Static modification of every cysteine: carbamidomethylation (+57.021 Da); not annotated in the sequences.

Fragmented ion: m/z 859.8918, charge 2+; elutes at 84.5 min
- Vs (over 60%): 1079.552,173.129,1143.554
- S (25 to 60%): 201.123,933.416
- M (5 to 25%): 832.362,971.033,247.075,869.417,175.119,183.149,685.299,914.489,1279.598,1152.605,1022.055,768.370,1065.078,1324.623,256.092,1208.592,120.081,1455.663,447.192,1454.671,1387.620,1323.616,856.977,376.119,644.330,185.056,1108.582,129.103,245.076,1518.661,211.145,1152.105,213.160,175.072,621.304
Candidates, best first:
  SIMDEPITFAEM[Oxidation]YR (confidence 99%)
Modifications: oxidation on M12; Chemical formula: C75H115N17O25S2; Calculated mass: 1717.7691 Da; Error: -0.1 ppm; Bonds covered: 8 of 13; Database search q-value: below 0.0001; Protein: Flavanone 3-dioxygenase (F3H, A0A3Q7F6V7); Protein's organism: Solanum lycopersicum; Precursor neutral mass: 1717.769 Da
Peaks accounted for: 120.08: F immonium | 173.13: a2 | 175.12: y1 | 183.15: int(PI-CO) | 201.12: b2 | 211.15: int(PI) | 245.08: int(DE) | 247.08: int(MD) | 376.12: int(MDE) | 447.19: b4 | 621.30: y5-CH4SO | 685.30: y5 | 768.37: y6-CH4SO | 832.36: y6 | 869.42: y7-CH4SO | 933.42: y7 | 1079.55: y9-CH4SO | 1143.55: y9 | 1208.59: y10-CH4SO | 1323.62: y11-CH4SO | 1324.62: y11-CH4SO isotope | 1387.62: y11 | 1454.67: y12-CH4SO | 1455.66: y12-CH4SO isotope | 1518.66: y12

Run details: The sample was taken from Solanum lycopersicum. Experimental condition: strain: Micro-Tom; material: stamens from 10 mm floral buds. For digestion, trypsin was used. MS used: Q Exactive.